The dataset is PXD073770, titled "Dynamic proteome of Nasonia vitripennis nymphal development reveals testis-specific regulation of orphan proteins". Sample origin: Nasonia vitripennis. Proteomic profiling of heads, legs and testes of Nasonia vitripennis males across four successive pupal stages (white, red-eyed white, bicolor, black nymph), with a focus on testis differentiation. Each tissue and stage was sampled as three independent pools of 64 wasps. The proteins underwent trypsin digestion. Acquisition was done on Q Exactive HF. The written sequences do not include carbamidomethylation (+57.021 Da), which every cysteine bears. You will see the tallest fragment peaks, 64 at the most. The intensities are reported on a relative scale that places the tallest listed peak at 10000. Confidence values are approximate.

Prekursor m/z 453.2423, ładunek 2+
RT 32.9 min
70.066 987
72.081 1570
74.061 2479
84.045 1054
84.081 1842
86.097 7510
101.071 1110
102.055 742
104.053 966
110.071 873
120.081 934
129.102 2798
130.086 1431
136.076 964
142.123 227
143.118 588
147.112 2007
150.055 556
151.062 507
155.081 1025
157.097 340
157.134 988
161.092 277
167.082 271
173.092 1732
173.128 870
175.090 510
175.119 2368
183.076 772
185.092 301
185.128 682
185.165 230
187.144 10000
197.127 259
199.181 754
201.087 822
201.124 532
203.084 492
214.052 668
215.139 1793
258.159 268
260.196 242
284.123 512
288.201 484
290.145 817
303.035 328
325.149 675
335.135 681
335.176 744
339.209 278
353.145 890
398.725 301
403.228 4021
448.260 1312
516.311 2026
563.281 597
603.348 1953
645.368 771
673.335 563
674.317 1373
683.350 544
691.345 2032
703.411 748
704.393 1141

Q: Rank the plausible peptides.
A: TIQDIGMK - 99%

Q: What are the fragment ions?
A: 74.061 = a1, 84.045 = immonium Q-NH3, 84.081 = immonium K-NH3, 86.097 = immonium L/I, 101.071 = immonium Q, 104.053 = immonium M, 129.102 = y1-H2O, 130.086 = y1-NH3, 147.112 = y1, 187.144 = a2, 197.127 = b2-H2O, 215.139 = b2, 335.176 = y3, 448.260 = y4, 563.281 = y5, 673.335 = y6-H2O, 674.317 = y6-NH3, 691.345 = y6
Apparently also in the isolation window: EATSILDR, 2+, precursor 452.74. Ions: 175.119 = y1, 201.087 = b2, 290.145 = y2, 403.228 = y3, 516.311 = y4, 603.348 = y5, 704.393 = y6